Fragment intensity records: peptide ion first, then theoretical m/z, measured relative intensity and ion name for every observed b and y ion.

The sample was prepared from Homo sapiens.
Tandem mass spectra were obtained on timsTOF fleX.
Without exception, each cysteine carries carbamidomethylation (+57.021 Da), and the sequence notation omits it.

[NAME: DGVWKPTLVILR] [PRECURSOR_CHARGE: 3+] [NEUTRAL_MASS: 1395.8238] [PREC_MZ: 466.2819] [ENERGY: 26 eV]
M/Z, height, label
784.40, 32.4, b7+
811.54, 15.5, y7+
897.48, 100.0, b8+
939.63, 63.4, y8+
996.55, 35.2, b9+

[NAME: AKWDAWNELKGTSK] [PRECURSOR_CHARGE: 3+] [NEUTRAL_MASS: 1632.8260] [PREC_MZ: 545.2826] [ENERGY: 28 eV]
M/Z, height, label
744.37, 39.5, b13++
758.36, 37.7, b6+
872.40, 29.0, b7+
876.48, 30.7, y8+
1001.45, 46.5, b8+
1062.56, 100.0, y9+
1114.53, 40.4, b9+
1133.59, 49.1, y10+
1242.63, 39.5, b10+

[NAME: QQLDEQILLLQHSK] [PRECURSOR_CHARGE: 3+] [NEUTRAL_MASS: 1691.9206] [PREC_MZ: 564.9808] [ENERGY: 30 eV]
M/Z, height, label
614.28, 18.3, b5+
838.51, 50.0, y7+
855.42, 100.0, b7+
951.60, 56.7, y8+
968.50, 16.7, b8+
1079.66, 41.7, y9+

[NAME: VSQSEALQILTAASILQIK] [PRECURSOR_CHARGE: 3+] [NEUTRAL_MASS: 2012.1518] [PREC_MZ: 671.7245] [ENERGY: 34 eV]
M/Z, height, label
843.42, 62.1, b8+
843.53, 15.1, y8+
944.58, 75.8, y9+
956.50, 100.0, b9+
1057.66, 80.3, y10+

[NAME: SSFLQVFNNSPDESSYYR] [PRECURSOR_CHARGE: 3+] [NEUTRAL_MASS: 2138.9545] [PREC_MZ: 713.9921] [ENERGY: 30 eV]
M/Z, height, label
809.42, 12.0, b7+
919.38, 32.5, y7+
923.46, 36.1, b8+
1016.43, 100.0, y8+

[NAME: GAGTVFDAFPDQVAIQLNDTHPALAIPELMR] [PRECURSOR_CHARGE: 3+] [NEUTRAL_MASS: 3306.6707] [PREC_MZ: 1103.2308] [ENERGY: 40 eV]
M/Z, height, label
866.40, 98.4, b9+
909.98, 100.0, y16++
966.52, 47.7, y17++
1078.48, 66.2, b11+
1110.63, 46.1, y10+
1115.60, 72.3, y20++
1221.64, 16.9, y22++

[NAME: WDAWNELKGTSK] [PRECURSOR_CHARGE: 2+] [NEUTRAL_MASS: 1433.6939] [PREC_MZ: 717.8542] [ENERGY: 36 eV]
M/Z, height, label
802.32, 65.0, b6+
876.48, 66.3, y8+
915.40, 38.5, b7+
1062.56, 100.0, y9+
1133.59, 27.7, y10+
1248.62, 81.9, y11+